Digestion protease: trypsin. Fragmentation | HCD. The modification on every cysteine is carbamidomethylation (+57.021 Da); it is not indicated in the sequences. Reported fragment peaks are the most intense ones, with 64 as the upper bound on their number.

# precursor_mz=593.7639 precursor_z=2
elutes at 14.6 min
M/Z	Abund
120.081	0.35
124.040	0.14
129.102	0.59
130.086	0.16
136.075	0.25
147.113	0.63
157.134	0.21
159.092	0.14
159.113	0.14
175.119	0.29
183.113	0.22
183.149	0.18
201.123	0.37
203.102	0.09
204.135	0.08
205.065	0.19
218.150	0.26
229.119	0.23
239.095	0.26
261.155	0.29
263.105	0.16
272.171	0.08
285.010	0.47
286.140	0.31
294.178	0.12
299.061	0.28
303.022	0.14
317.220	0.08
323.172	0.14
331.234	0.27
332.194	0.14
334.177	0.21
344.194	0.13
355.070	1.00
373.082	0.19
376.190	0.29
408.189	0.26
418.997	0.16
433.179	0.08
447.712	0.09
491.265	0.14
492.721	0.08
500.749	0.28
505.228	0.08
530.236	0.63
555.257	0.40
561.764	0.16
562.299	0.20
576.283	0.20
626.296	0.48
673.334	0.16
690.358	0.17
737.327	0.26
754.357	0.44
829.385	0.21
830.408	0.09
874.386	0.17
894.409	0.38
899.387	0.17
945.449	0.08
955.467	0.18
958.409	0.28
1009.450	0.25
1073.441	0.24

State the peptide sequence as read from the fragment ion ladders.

The precursor at m/z 593.7639, charge 2+, has a neutral mass of 1185.513 Da.

Starting from water plus a proton (19.018), the y series reads from the C-terminus:
y1 147.113: +128.095 = K
y2 204.135: +57.022 = G
y3 261.155: +57.020 = G
y4 408.189: +147.034 = M(+15.99)
y5 555.257: +147.068 = F
y6 626.296: +71.039 = A
y7 754.357: +128.061 = Q
y9 958.409: +204.052 = tentatively G + M(+15.99), order unknown
y10 1073.441: +115.032 = D
What remains between the final y ion and the whole peptide (MH+)? 113.08 = L/I

b fragments, read from the N-terminus, starting with one proton (1.007):
b2 229.119: +228.112 = tentatively D + L/I, or E + V, or M + P, order unknown
b3 286.140: +57.021 = G
b4 433.179: +147.039 = M(+15.99)

Matched to LDGM[+15.9949]QAFM[+15.9949]GGK, 1185.516 Da calc. Note that the steps do not separate L from I.

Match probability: 99%
Fragment ions:
147.113,y(1)
204.135,y(2)
261.155,y(3)
408.189,y(4)
555.257,y(5)
626.296,y(6)
754.357,y(7)
958.409,y(9)
1073.441,y(10)
229.119,b(2)
286.140,b(3)
433.179,b(4)
129.102,y(1)-H2O
130.086,y(1)-NH3
344.194,y(4)-CH4SO
491.265,y(5)-CH4SO
562.299,y(6)-CH4SO
690.358,y(7)-CH4SO
737.327,y(7)-NH3
894.409,y(9)-CH4SO
201.123,a(2)
561.764,parent-CH4SO^2
120.081,Imm-F